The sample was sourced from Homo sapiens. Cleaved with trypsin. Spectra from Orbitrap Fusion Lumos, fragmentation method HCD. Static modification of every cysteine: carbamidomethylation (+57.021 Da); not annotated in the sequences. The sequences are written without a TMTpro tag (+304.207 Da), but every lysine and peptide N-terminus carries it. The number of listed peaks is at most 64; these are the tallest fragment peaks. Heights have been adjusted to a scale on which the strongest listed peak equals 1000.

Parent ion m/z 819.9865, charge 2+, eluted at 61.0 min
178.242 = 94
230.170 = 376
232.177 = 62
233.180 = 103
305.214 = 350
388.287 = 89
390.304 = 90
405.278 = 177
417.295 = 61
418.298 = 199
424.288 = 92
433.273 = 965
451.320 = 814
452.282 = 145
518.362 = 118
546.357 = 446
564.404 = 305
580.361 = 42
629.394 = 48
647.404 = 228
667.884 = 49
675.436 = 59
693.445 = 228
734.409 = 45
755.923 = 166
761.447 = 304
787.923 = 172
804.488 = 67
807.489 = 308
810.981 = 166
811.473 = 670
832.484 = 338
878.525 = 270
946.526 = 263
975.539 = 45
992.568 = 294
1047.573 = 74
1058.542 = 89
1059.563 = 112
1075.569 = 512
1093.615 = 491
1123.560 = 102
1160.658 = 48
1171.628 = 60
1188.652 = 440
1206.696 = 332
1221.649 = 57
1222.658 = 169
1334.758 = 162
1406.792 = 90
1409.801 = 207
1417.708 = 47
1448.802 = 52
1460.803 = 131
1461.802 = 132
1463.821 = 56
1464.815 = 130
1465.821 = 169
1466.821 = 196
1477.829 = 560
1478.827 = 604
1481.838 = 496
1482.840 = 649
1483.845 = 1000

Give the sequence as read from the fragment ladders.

For the precursor at m/z 819.9865 in charge state 2+, the neutral mass is 1637.958 Da.

y ladder, starting at 19.018 for water plus a proton, read from the C-terminus:
y1 451.320: +432.302 = K(+304.21)
y2 564.404: +113.084 = L/I
y3 693.445: +129.041 = E
y4 807.489: +114.044 = N
y5 878.525: +71.036 = A
y6 992.568: +114.043 = N
y7 1093.615: +101.047 = T
y8 1206.696: +113.081 = L/I
What is left from the last y ion to MH+: 432.27 = Q with the terminal +304.21

In the b series, reading runs from the N-terminus and begins at a proton (1.007):
b1 433.273: +432.266 = Q with the terminal +304.21
b2 546.357: +113.084 = L/I
b3 647.404: +101.047 = T
b4 761.447: +114.043 = N
b5 832.484: +71.037 = A
b6 946.526: +114.042 = N
b7 1075.569: +129.043 = E
b8 1188.652: +113.083 = L/I
What remains between the final b ion and the whole peptide (MH+, less water)? 432.30 = K(+304.21)

Peptide: QITNANELK | calculated mass: 1637.960 Da. The ladders do not distinguish L from I.

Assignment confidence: 99%
Matched peaks: 433.273 b_1, 451.320 y_1, 811.473 p-NH3²⁺, 1075.569 b_7, 1093.615 y_7, 546.357 b_2, 1188.652 b_8, 305.214 tag ion, 832.484 b_5, 1206.696 y_8, 807.489 y_4, 564.404 y_2, 761.447 b_4, 992.568 y_6, 878.525 y_5, 946.526 b_6, 647.404 b_3, 693.445 y_3, 405.278 a_1, 810.981 p-H2O²⁺, 518.362 a_2, 1058.542 b_7-NH3, 1047.573 a_7, 804.488 a_5, 1171.628 b_8-NH3, 675.436 y_3-H2O, 1160.658 a_8, 629.394 b_3-H2O, 975.539 y_6-NH3